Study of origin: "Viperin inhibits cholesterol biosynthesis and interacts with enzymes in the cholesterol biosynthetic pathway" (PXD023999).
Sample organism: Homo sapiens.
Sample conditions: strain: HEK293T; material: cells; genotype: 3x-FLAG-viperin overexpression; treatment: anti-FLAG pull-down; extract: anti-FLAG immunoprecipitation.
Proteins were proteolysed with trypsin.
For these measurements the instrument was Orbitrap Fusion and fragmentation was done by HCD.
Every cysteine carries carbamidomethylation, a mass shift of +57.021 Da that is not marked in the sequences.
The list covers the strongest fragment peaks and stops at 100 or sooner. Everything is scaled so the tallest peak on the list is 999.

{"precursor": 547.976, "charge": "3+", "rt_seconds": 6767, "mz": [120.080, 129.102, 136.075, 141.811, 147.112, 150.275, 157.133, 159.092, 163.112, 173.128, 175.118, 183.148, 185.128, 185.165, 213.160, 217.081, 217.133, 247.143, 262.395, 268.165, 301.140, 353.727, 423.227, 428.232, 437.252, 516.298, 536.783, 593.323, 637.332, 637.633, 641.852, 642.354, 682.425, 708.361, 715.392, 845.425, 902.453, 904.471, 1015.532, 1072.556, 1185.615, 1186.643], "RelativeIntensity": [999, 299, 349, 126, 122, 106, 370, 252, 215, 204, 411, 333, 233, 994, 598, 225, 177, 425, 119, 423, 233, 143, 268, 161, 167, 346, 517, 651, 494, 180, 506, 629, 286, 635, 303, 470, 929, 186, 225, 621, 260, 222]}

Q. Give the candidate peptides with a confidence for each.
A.
1. VLFPLGLGHAAEYVR (confident)

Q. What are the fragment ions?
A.
mz,ion
175.12,y1
437.25,y3
637.33,y5
708.36,y6
845.43,y7
902.45,y8
1015.53,y9
1072.56,y10
536.78,y10++
1185.62,y11
593.32,y11++
641.85,y12++
428.23,y12+++
715.39,y13++
213.16,b2
185.17,a2
268.17,internal PLG
120.08,imm. F
136.08,imm. Y
642.35,y12++ M+1